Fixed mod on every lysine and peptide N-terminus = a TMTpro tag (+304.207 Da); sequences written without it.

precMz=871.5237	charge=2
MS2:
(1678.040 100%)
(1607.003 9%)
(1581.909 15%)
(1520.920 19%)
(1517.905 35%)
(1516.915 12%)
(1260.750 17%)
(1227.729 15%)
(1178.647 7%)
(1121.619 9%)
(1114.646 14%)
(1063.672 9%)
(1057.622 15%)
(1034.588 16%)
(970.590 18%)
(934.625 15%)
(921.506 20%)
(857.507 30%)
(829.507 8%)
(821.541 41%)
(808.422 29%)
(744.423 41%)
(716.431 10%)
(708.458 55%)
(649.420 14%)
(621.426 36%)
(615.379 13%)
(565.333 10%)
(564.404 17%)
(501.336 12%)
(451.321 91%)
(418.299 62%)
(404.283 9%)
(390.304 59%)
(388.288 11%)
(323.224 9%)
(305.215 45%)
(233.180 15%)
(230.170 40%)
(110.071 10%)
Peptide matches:
1. IM(+15.99)NEILSGIK (prob. 0.99)
Modifications: oxidation on M2; Elemental formula: C65[13C]14H138N14[15N]4O22S; Monoisotopic mass: 1741.0305 Da; Bonds covered: 9 of 9; Stretches of unproven order: none
Fragment annotation: 305.215: intact tag | 390.304: a(1) | 418.299: b(1) | 451.321: y(1) | 501.336: b(2)-CH4SO | 564.404: y(2) | 565.333: b(2) | 615.379: b(3)-CH4SO | 621.426: y(3) | 708.458: y(4) | 744.423: b(4)-CH4SO | 808.422: b(4) | 821.541: y(5) | 857.507: b(5)-CH4SO | 921.506: b(5) | 934.625: y(6) | 970.590: b(6)-CH4SO | 1034.588: b(6) | 1057.622: b(7)-CH4SO | 1063.672: y(7) | 1114.646: b(8)-CH4SO | 1121.619: b(7) | 1178.647: b(8) | 1227.729: b(9)-CH4SO | 1260.750: y(9)-CH4SO

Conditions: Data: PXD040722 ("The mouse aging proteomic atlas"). Origin (species): Mus musculus. Sample details: strain: C57BL/6J; genotype: wild type; mixed in run: ages 6, 15, 24 and 30 months. Proteins were digested with trypsin. Instrument used: Orbitrap Fusion Lumos.